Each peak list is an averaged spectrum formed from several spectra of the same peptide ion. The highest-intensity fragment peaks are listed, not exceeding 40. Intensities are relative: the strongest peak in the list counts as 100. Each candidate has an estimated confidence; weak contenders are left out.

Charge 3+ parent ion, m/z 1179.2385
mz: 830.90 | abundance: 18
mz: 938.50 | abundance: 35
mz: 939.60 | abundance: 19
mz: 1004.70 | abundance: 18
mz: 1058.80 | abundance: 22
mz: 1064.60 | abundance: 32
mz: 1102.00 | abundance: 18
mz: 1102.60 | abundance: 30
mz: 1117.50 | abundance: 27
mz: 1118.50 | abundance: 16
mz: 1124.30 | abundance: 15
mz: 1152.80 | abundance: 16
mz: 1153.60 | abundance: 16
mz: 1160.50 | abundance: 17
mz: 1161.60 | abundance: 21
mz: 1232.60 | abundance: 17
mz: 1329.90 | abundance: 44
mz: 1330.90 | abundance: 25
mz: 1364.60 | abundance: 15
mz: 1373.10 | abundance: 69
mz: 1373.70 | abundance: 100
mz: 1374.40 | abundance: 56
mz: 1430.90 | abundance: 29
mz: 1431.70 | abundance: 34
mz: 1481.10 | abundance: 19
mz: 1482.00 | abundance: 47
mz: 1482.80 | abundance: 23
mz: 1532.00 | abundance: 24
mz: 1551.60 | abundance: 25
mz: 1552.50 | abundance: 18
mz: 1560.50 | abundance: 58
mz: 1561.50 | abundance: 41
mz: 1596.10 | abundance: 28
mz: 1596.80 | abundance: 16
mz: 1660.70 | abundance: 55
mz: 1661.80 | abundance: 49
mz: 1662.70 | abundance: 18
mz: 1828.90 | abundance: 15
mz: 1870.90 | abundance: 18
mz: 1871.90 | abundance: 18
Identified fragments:
y14++ 830.90
b18++ 938.50
y8 or y17++ 1004.70
y30+++ 1102.00
y9 1117.50
y9 isotope 1118.50
b22++ 1152.80
y10 1232.60
y23++ 1329.90
y24++ 1373.10
y25++ 1430.90
y26++ 1481.10
y27++ 1532.00
y28++ 1560.50
y29++ 1596.10
y14 1660.70
y14 isotope 1661.80
y16 1870.90
y16 isotope 1871.90
Match: MTIAGTTDSPTDVTHHPIPSEDDINFILNEVR
Chance of being right: 0.90
Not ruled out: -
Modifications: none
Formula: C152H239N41O54S
Calculated monoisotopic mass: 3534.6937 Da
Bonds covered: 12 of 31
Stretches of unproven order: M1-T2, P10-H16, P17-I18, P19-D22, I24-R32

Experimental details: organism=Rattus norvegicus. The fragmentation method was CID. Fragment masses are of low resolution, good to about 0.5 m/z.